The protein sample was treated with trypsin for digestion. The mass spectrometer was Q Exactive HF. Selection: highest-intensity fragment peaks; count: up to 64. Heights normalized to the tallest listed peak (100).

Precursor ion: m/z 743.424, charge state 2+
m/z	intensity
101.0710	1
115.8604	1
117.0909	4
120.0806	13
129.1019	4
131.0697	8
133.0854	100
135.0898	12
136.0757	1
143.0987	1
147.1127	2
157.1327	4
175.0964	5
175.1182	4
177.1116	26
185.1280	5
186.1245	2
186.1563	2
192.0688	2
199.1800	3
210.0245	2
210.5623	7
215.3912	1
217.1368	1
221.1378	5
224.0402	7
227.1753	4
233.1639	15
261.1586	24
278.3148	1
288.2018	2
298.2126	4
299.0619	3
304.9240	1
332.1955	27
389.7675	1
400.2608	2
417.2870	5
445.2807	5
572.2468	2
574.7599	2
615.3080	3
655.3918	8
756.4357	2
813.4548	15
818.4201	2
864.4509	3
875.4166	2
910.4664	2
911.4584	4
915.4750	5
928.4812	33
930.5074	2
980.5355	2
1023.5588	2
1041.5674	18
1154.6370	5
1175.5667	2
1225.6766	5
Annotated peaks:
175.1182 → y1+
288.2018 → y2+
655.3918 → y6+
756.4357 → y7+
813.4548 → y8+
928.4812 → y9+
1041.5674 → y10+
1154.6370 → y11+
1225.6766 → y12+
261.1586 → b2+
332.1955 → b3+
445.2807 → b4+
910.4664 → y9-H2O+
911.4584 → y9-NH3+
1023.5588 → y10-H2O+
233.1639 → a2+
417.2870 → a4+
157.1327 → int LA-CO
185.1280 → int LA
199.1800 → int LL-CO
227.1753 → int LL
298.2126 → int LAL
120.0806 → immonium F
Hits:
1. FLALLN[Deamidated]GTPNGVIR 0.99
Mods: deamidation on N6 | Formula: C68H112N18O19 | Calculated mass: 1484.8351 Da | Matched intensity: 48% | Cleavages seen: 9 of 13 | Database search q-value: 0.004 | Precursor neutral mass: 1484.833 Da | Residues whose order the peaks leave open: F1-L2, P9-V12